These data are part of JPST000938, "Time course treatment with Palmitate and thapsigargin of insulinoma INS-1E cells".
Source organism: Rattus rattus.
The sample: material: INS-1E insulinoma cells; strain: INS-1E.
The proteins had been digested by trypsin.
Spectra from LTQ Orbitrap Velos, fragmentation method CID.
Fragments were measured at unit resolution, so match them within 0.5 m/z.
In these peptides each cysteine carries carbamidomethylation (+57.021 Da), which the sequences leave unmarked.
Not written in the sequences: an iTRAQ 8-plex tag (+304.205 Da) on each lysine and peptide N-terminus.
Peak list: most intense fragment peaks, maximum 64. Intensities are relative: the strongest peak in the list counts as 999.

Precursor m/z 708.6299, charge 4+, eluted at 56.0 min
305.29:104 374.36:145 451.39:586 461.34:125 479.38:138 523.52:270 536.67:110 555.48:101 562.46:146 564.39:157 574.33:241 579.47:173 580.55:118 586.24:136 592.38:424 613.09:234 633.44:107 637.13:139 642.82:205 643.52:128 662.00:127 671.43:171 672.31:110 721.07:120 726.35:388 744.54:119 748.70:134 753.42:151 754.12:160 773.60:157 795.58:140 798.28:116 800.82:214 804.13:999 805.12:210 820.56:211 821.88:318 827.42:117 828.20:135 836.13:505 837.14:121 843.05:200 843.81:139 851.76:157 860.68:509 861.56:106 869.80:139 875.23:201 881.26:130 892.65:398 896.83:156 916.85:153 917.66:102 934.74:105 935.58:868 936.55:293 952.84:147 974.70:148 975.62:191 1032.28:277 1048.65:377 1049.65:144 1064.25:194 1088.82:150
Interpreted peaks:
y1 +K 451.39
y7++ 613.09
y9++ +SE 721.07
y11++ +TE 836.13
y12++ +L 892.65
y15++ +DDL 1064.25
b2 +SS 479.38
b3 +L 592.38
b5 +LD 820.56
b7 +DL 1048.65
b2-H2O 461.34
b12-H2O++ 795.58
a3 564.39
b6 or b14++ 935.58
b7 isotope 1049.65
Sequence: SSLLDDLLTESEDM(ox)AQRRK - almost certain, 99%
Elemental formula: C104[13C]14H203N33[15N]2O42S
Mass error: -1.8 ppm
Matched intensity: 34%
Backbone bonds with an ion: 9 of 18
Stretches of unproven order: S1-S2, D6-L7, T9-E10, S11-E12, D13-R18